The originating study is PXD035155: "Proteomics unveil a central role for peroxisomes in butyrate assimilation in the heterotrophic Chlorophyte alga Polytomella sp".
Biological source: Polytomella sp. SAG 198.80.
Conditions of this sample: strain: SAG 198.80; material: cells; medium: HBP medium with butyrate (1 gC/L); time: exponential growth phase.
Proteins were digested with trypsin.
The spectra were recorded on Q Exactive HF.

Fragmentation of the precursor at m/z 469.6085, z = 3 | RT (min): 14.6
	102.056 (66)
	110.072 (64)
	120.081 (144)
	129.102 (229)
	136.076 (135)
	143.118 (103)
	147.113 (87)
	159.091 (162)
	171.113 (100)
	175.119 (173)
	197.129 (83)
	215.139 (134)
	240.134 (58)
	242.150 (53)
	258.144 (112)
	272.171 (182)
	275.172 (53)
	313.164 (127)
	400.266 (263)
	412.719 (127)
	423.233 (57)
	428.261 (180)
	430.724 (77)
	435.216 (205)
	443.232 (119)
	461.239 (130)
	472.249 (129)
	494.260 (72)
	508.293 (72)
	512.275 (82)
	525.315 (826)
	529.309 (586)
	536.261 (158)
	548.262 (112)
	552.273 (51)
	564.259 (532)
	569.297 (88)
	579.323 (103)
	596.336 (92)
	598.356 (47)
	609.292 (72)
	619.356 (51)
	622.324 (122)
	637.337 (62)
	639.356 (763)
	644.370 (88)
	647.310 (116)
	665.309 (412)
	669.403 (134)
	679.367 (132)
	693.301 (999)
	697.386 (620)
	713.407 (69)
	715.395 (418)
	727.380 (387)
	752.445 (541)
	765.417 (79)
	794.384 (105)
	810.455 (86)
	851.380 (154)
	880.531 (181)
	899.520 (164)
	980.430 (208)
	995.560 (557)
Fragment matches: a2 = 143.12, b2 = 171.11, y1 = 175.12, b3 = 242.15, y4 = 428.26, y5-NH3 = 508.29, y5 = 525.32, y6 = 639.36, y7 = 752.45, y8 = 880.53, y9 = 995.56
Leading candidate: VAAAVDKLNPPVGR
Reliability: confident
Modified residues: none; Theoretical neutral mass: 1405.8041 Da; Intensity explained: 28%; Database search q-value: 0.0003; Measured neutral mass: 1405.804 Da; Residues the ladder does not order: V1-A2, A4-V5, P11-G13